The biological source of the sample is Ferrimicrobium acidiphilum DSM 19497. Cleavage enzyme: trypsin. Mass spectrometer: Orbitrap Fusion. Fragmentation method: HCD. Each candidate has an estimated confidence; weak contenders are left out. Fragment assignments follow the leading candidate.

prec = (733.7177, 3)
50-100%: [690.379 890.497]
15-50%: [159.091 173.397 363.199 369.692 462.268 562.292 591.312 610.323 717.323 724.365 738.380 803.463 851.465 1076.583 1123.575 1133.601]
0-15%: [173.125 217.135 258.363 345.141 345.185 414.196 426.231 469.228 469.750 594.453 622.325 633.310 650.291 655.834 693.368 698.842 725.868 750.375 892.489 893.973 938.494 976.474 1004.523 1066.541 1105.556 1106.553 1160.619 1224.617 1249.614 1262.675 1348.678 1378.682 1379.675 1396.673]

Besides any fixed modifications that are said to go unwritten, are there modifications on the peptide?
No reportable modification.

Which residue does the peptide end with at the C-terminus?
Arginine (R)

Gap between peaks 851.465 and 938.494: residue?
Here the gap is 87.029, a match for serine (S) with its residue mass of 87.032.

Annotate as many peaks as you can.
{"y6": 690.379, "y8": 890.497, "y5": 591.312, "y10": 1133.601, "y7": 803.463, "b11": 1123.575, "b7": 738.380, "imm. W": 159.091, "b8": 851.465, "b6": 610.323, "y4": 462.268, "y9": 1076.583, "y3": 363.199, "b13-NH3": 1379.675, "b13-H2O": 1378.682, "b4": 414.196, "b9": 938.494, "y11-H2O 2+": 622.325, "b11-NH3": 1106.553, "b11-H2O": 1105.556, "y12": 1348.678, "b13": 1396.673, "y3-H2O": 345.185}

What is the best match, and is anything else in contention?
TPSQPVQISQGWSIVEVTSR (90%) / PTSQPVQISQGWSIVEVTSR (5%)

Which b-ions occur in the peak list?
b4, b6, b7, b8, b9, b11 and b13.

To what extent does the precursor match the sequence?
m/z (calc) = 733.7183; error = -0.9 ppm.

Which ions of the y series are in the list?
y3, y4, y5, y6, y7, y8, y9, y10 and y12.